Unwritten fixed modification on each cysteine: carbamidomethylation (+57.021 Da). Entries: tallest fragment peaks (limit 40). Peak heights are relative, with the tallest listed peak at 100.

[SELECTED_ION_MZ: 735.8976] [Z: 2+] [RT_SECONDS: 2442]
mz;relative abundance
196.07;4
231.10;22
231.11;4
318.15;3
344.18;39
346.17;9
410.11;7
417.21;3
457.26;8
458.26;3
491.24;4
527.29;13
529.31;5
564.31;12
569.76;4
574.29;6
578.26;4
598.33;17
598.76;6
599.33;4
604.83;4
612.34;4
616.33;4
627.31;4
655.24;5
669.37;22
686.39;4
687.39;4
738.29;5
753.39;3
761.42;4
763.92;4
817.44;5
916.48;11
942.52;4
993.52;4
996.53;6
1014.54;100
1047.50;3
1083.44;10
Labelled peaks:
527.29	y_5
598.33	y_6 +A
669.37	y_7 +A
1014.54	y_10 +PTF
564.31	y_11(2+) +L
231.10	b_2 +TE
344.18	b_3 +I
457.26	b_4 +L
996.53	y_10-H2O
612.34	y_12-NH3(2+)
346.17	internal PTF
417.21	internal PTFA
Top candidate: TEILPTFAAPPASR (high)
PTMs: none
Calculated monoisotopic mass: 1469.7878 Da
Mass error: -4.9 ppm
Intensity explained: 66%
Bonds covered: 6 of 13
From protein: Uncharacterized RNA methyltransferase CC_1326 (CC_1326, Q9A8M7)
Organism: Caulobacter vibrioides
Measured neutral mass: 1469.781 Da
Stretches of unproven order: T1-E2, P5-F7, P10-R14

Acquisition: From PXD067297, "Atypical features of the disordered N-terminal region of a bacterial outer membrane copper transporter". Species of origin: Caulobacter vibrioides NA1000. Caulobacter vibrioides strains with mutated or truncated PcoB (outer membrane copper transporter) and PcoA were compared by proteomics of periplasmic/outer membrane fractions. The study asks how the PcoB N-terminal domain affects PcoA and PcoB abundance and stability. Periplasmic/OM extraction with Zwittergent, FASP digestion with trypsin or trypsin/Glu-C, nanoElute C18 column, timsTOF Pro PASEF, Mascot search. Sample details: strain: NA1000; medium: PYE. Proteins were digested with trypsin. The experiment used timsTOF Pro as its mass spectrometer.